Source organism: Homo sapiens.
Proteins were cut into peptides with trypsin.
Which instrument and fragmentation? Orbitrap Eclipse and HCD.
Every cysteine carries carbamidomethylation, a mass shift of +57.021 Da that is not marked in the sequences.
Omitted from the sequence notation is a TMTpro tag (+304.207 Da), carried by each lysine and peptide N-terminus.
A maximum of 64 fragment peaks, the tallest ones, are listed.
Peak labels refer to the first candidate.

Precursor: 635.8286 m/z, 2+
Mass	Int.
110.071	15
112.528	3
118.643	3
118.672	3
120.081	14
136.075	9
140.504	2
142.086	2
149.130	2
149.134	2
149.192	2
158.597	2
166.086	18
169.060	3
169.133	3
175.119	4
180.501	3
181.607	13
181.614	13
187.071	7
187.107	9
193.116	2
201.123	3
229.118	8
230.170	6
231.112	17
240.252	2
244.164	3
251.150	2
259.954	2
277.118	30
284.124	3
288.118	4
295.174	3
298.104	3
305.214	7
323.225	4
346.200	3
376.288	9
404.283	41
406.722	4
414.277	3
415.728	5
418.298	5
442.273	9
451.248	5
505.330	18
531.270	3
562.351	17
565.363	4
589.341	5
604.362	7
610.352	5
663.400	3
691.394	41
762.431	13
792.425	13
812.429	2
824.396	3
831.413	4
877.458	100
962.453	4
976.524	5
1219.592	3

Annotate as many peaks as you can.
166.086 y1 +F, 404.283 b1 +V, 505.330 b2 +T, 562.351 b3 +G, 691.394 b4 +E, 762.431 b5 +A, 877.458 b6 +D, 976.524 b7 +V, 277.118 y2-H2O, 376.288 a1, 663.400 a4, 169.060 GE-H2O internal, 187.071 GE internal, 201.123 VE-CO internal, 229.118 VE internal, 288.118 TGE internal, 120.081 imm(F), 305.214 cleaved tag

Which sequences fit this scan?
VTGEADVEF (confident)

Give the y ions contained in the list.
y1.

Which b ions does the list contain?
b1, b2, b3, b4, b5, b6 and b7.

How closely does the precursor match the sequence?
m/z calculated: 635.8279. Resulting error: +1.0 ppm.

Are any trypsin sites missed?
None were missed.